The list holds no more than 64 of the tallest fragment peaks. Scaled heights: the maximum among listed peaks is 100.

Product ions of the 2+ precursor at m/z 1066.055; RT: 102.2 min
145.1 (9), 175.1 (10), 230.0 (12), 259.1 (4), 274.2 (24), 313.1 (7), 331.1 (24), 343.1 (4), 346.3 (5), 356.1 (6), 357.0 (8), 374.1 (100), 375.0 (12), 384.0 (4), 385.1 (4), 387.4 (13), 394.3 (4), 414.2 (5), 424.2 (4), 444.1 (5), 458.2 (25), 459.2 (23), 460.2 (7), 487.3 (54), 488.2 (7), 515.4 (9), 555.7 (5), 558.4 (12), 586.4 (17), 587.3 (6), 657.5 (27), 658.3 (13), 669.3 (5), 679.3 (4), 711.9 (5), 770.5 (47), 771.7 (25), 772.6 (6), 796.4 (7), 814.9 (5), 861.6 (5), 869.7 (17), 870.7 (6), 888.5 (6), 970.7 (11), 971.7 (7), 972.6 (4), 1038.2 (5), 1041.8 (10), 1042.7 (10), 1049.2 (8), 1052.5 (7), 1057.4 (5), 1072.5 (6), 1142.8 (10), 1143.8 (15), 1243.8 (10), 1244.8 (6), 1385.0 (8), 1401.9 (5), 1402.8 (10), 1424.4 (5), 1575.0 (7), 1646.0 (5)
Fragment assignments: 175.1 y(1) +R, 274.2 y(2) +V, 387.4 y(3) +I, 458.2 y(4) +A, 586.4 y(5) +Q, 657.5 y(6) +A, 770.5 y(7) +L, 869.7 y(8) +V, 970.7 y(9) +T, 1041.8 y(10) +A, 1142.8 y(11) +T, 1243.8 y(12) +T, 1401.9 y(14) +GT, 145.1 b(1) +(+43.01)-T, 259.1 b(2) +N, 374.1 b(3) +D, 487.3 b(4) +I, 558.4 b(5) +A, 888.5 b(9), 356.1 b(3)-18, 357.0 b(3)-17, 1072.5 b(11)-18, 346.3 a(3), 375.0 b(3)+i, 488.2 b(4)+i, 658.3 y(6)+i, 771.7 y(7)+i, 870.7 y(8)+i, 971.7 y(9)+i, 1244.8 y(12)+i
Peptide: (+43.01)-TNDIAGDGTTTATVLAQAIVR (confidence 0.45); or (+43.01)-TNDLAGDGTTTATVLAQAIVR (confidence 0.45)
The sequence fits with Ile and with Leu.

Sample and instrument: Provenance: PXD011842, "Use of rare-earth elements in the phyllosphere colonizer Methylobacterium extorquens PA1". Derived from Methylorubrum extorquens PA1. Sample conditions: strain: PA1; material: bacterial cells. Digestion of the proteins employed trypsin. How were the spectra acquired? On Orbitrap Fusion, using HCD. Low-resolution MS/MS; allow 0.5 m/z on fragment masses.